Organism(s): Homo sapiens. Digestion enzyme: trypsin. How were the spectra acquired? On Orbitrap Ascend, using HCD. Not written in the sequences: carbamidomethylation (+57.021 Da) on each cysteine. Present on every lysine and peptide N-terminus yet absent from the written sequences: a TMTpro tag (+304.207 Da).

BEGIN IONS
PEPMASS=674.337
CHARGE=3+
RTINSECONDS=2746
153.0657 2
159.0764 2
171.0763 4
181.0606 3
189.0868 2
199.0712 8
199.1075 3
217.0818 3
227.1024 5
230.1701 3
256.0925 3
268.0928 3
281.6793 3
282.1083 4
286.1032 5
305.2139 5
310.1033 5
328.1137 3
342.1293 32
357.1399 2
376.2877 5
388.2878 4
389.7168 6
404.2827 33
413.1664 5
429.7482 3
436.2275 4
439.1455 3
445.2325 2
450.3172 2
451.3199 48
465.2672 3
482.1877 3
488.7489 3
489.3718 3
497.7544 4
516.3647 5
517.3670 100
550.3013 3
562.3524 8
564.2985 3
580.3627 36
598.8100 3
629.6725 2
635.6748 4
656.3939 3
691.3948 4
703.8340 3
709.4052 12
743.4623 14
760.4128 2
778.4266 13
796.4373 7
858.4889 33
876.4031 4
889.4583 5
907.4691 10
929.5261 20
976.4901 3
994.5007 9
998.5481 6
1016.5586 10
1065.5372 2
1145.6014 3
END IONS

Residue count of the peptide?
Peptide length = 12 residues.

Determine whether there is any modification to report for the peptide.
Yes, it bears phosphorylation on S9.

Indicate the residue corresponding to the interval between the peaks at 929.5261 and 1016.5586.
A difference of 87.0325 is observed; it matches serine (S), residue mass 87.0320.

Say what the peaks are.
451.32 [y1 +K], 580.36 [y2 +E], 709.41 [y3 +E], 876.40 [y4 +S(ph)], 404.28 [b1 +V], 517.37 [b2 +I], 743.46 [b4 +PE], 858.49 [b5 +D], 929.53 [b6 +A], 1016.56 [b7 +S], 1145.60 [b8 +E], 562.35 [y2-18], 281.68 [y2-18^2], 691.39 [y3-18], 778.43 [y4-98], 389.72 [y4-98^2], 907.47 [y5-98], 994.50 [y6-98], 497.75 [y6-98^2], 1065.54 [y7-98], 703.83 [y10-98^2], 998.55 [b7-18], 376.29 [a1], 489.37 [a2], 159.08 [internal-AS], 189.09 [internal-SE-28], 199.07 [internal-SE-18], 199.11 [internal-PE-28], 217.08 [internal-SE], 227.10 [internal-PE], 342.13 [internal-PED], 413.17 [internal-PEDA], 305.21 [whole tag]

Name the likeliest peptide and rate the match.
VIPEDASES(ph)EEK
Confidence in the match: 0.99
Other contenders: none close

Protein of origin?
Activity-dependent neuroprotector homeobox protein (ADNP, Q9H2P0), residues 915 to 926.

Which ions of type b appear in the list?
b1, b2, b4, b5, b6, b7 and b8.

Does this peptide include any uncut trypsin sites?
The peptide contains none.

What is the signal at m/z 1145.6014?
Identity of m/z 1145.6014: b8 - the first 8 residues (VIPEDASE), charge 1+.